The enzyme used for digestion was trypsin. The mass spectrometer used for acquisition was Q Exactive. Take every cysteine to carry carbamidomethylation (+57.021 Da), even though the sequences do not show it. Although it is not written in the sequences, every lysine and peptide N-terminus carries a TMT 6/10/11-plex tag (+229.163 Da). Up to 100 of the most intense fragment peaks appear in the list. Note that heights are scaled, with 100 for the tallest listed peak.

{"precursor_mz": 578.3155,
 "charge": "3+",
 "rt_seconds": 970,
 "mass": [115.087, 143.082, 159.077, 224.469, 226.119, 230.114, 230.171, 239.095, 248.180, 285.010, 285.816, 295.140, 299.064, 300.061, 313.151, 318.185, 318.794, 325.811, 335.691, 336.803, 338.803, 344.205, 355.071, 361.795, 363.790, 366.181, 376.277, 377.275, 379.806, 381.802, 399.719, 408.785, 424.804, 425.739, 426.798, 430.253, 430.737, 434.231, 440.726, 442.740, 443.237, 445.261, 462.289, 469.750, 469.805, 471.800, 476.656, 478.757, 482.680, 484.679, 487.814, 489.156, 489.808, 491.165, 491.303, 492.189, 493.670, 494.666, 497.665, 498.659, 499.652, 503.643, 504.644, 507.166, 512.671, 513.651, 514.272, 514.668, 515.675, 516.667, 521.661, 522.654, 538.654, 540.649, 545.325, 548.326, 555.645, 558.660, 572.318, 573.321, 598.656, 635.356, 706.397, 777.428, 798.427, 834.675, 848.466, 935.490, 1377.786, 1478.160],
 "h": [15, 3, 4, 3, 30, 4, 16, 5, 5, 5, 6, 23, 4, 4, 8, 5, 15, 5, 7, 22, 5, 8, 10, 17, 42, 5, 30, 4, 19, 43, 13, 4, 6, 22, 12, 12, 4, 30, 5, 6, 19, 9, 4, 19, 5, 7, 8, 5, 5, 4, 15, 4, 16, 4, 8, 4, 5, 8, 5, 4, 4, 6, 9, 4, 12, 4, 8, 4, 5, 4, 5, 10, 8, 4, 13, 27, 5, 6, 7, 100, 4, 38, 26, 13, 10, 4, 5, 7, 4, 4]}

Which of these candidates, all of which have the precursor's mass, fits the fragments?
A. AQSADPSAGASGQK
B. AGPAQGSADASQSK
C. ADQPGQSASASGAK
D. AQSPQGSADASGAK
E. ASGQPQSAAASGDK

Chosen: E (ASGQPQSAAASGDK).

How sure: almost certain, 99%
Labelled peaks:
573.32 b4
635.36 y4
376.28 y1
548.33 y3
706.40 y5
295.14 internal-PQS-H2O
230.17 tag ion
777.43 y6
545.33 a4
798.43 b6
445.26 b3
491.30 y2
313.15 internal-PQS
935.49 y8
572.32 p-H2O+++
848.47 y7
318.19 y4++
230.11 internal-SAA